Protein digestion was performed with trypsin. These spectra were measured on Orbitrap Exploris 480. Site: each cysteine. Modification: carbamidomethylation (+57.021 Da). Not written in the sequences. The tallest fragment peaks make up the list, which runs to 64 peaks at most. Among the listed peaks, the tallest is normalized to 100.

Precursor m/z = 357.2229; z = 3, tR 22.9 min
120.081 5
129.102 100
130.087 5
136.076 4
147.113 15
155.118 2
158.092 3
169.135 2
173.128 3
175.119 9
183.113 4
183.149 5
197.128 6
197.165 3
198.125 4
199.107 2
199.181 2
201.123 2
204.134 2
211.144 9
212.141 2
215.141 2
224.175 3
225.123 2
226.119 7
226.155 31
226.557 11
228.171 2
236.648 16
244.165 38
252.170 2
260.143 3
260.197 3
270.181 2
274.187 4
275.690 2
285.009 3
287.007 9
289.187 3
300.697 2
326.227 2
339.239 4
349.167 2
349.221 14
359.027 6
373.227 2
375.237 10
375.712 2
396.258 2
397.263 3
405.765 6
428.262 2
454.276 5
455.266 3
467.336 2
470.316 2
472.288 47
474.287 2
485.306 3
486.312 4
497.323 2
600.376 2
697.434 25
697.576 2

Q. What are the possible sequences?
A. MKIPKPTVR [0.99]

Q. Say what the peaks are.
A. 175.119 (y1), 274.187 (y2), 375.237 (y3), 472.288 (y4), 236.648 (y4++), 300.697 (y5++), 697.434 (y6), 349.221 (y6++), 405.765 (y7++), 260.143 (b2), 373.227 (b3), 158.092 (y1-NH3), 454.276 (y4-H2O), 339.239 (KIP internal), 467.336 (KIPK internal)

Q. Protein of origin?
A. Redox-sensing transcriptional repressor Rex (rex, H9UBS4), residues 1 to 9.

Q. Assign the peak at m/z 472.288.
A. m/z 472.288 is identified as y4, representing the last 4 residues (PTVR), charge 1+.

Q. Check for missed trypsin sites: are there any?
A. The number of missed sites is 1: after K2.

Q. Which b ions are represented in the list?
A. b2 and b3.